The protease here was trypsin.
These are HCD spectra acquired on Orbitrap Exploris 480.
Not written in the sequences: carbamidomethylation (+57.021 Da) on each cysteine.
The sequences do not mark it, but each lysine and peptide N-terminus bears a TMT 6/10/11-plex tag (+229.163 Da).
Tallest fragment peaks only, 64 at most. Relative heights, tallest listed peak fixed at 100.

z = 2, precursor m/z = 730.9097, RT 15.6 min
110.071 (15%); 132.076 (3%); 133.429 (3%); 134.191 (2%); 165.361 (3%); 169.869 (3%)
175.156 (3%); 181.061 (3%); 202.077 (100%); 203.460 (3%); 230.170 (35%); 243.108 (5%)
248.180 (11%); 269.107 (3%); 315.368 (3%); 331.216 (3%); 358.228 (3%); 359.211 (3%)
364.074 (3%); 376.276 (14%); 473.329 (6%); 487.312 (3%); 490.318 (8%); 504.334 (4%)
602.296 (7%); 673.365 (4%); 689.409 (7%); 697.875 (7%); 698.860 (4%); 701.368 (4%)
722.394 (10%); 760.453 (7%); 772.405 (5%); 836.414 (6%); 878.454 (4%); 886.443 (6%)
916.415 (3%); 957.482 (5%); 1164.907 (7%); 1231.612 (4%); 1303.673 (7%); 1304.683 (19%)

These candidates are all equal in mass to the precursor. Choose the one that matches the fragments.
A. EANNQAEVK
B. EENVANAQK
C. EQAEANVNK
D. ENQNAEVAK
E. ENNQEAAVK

Final answer: B, EENVANAQK.

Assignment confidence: 99%
Peak annotations:
m/z 376.276: y1
m/z 504.334: y2
m/z 689.409: y4
m/z 760.453: y5
m/z 359.211: b1
m/z 602.296: b3
m/z 701.368: b4
m/z 772.405: b5
m/z 886.443: b6
m/z 957.482: b7
m/z 487.312: y2-17
m/z 331.216: a1
m/z 722.394: p-17^2
m/z 230.170: whole tag